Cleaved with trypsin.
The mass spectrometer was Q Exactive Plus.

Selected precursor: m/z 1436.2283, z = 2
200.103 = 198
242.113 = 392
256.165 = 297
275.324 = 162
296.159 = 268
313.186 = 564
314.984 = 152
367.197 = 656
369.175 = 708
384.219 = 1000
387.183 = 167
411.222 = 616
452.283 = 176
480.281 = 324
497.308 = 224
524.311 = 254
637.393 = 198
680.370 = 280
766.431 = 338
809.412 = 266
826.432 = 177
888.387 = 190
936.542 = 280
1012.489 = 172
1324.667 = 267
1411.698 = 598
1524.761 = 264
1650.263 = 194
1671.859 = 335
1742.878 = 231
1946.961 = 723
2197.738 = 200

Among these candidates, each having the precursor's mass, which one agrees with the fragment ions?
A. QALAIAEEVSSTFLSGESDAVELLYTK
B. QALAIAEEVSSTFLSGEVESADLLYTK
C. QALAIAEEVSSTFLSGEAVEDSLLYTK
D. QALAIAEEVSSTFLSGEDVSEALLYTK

Option: A; peptide: QALAIAEEVSSTFLSGESDAVELLYTK. Matching b and y ions: 15 for A, 13 for B, 13 for C and 13 for D.

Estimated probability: 99%
Identified fragments: 200.103 [b2], 256.165 [int(ALA)], 296.159 [b3-NH3], 313.186 [b3], 367.197 [b4-NH3], 384.219 [b4], 411.222 [y3], 480.281 [b5-NH3], 497.308 [b5], 524.311 [y4], 637.393 [y5], 680.370 [b7-NH3], 766.431 [y6], 809.412 [b8-NH3], 826.432 [b8], 936.542 [y8], 1324.667 [y12], 1411.698 [y13], 1524.761 [y14], 1671.859 [y15], 1946.961 [y18]